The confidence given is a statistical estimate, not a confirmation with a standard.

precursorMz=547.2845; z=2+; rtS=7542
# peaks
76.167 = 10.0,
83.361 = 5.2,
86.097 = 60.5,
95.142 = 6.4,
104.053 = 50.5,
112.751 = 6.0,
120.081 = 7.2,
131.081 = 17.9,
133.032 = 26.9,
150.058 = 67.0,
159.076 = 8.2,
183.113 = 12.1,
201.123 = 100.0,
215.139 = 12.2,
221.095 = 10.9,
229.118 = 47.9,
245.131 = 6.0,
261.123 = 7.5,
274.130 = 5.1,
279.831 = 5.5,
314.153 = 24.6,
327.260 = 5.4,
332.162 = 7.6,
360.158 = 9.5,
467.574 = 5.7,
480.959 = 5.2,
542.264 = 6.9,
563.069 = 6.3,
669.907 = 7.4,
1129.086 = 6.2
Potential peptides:
* DLMVTIISAM - tentative
Fragment assignments: 150.058 -> y1, 221.095 -> y2, 229.118 -> b2, 360.158 -> b3, 542.264 -> b5-H2O, 201.123 -> a2, 332.162 -> a3, 131.081 -> int. SA-CO, 159.076 -> int. SA, 215.139 -> int. TI, 245.131 -> int. LM, 86.097 -> immonium L/I, 104.053 -> immonium M

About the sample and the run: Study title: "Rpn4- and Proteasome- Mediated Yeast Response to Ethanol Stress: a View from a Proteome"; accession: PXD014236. Organism of origin: Saccharomyces cerevisiae. Conditions of this sample: medium: YPD. Proteins were subjected to digestion with trypsin. Tandem mass spectra were obtained on Q Exactive HF.